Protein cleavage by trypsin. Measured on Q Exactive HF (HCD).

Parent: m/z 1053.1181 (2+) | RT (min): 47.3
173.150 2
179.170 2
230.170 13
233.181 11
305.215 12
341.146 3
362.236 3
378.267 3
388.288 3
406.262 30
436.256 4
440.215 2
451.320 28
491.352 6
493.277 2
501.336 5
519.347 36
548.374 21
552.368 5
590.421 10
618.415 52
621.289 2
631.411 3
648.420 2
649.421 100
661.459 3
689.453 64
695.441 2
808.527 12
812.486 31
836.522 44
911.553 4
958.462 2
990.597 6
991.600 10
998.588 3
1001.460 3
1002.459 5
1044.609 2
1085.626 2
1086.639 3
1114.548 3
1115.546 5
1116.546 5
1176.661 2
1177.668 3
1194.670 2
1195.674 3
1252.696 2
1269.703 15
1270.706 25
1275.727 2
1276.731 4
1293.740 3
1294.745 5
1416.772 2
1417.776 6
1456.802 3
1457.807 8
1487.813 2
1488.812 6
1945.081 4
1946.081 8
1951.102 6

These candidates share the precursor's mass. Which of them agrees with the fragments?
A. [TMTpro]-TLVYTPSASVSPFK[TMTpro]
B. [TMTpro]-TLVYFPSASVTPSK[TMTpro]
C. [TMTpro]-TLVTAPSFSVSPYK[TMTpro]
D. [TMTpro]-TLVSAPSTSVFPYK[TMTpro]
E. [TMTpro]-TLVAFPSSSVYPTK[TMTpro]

Which one? E, [TMTpro]-TLVAFPSSSVYPTK[TMTpro].

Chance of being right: 0.90
Matched peaks: cleaved tag at 305.215; a1 at 378.267; b1 at 406.262; y1 at 451.320; a2 at 491.352; b2-H2O at 501.336; b2 at 519.347; y2 at 552.368; a3 at 590.421; b3 at 618.415; int. PSSSVY at 621.289; y3-H2O at 631.411; y3 at 649.421; a4 at 661.459; b4 at 689.453; a5 at 808.527; y4 at 812.486; b5 at 836.522; y5 at 911.553; y6 at 998.588; y7 at 1085.626; b9-H2O at 1176.661; b9-H2O isotope at 1177.668; b9 at 1194.670; b9 isotope at 1195.674; y9 at 1269.703; b10-H2O at 1275.727; b10 at 1293.740; y10 at 1416.772; b11 at 1456.802; y11 at 1487.813